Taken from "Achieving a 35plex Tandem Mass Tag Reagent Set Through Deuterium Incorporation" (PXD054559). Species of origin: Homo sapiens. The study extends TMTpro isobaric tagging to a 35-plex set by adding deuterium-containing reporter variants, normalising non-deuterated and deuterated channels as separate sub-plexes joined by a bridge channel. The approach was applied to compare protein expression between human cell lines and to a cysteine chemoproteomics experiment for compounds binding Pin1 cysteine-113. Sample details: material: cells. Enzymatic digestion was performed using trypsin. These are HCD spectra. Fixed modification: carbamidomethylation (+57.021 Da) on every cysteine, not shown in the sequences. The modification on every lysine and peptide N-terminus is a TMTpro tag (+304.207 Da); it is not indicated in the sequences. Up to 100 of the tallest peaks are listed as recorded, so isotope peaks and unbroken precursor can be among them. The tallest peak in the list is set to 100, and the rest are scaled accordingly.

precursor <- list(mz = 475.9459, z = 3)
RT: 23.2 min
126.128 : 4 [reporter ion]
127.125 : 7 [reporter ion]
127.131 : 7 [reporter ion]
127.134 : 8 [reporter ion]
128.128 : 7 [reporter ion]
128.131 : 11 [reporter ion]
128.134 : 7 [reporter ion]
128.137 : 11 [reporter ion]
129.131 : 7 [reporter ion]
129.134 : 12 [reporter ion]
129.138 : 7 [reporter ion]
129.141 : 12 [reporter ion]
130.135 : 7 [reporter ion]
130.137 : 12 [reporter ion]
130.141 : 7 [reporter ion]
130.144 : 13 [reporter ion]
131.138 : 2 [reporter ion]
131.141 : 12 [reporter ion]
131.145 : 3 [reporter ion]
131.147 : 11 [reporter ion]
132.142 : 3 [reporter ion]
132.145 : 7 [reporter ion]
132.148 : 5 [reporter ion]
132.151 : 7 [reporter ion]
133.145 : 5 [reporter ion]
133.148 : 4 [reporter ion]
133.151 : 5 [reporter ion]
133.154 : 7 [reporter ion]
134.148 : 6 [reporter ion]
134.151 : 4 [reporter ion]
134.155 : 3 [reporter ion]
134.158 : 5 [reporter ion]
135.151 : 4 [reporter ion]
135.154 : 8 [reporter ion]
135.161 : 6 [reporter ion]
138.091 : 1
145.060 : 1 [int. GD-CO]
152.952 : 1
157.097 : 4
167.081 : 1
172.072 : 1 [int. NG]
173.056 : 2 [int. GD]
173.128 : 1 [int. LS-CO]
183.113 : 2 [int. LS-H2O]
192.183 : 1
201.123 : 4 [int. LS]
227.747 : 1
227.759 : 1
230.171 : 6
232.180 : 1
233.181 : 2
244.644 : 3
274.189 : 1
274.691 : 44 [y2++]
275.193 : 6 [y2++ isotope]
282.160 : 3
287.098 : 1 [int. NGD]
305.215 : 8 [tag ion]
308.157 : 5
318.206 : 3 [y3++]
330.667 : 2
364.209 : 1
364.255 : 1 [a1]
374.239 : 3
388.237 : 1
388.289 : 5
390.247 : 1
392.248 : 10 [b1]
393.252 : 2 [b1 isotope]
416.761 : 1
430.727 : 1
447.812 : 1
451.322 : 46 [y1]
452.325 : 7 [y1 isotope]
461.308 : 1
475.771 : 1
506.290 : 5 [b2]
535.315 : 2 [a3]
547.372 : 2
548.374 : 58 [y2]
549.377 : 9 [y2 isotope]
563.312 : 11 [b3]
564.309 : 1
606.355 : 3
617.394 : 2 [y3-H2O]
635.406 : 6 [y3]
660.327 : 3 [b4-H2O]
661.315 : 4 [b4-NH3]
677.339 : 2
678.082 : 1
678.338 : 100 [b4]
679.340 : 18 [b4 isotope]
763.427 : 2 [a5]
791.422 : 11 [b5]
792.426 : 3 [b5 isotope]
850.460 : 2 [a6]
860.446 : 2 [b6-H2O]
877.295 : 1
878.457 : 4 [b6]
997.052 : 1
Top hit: SNGDLSPK
Probability: 99%
Chemical formula: C49[13C]14H106N12[15N]4O20; Precursor mass error: +2.7 ppm; Share of listed intensity explained: 91%; Cleavages seen: 7 of 7; Protein: MARCKS-related protein (MARCKSL1, P49006); Organism: Homo sapiens; Neutral mass: 1424.816 Da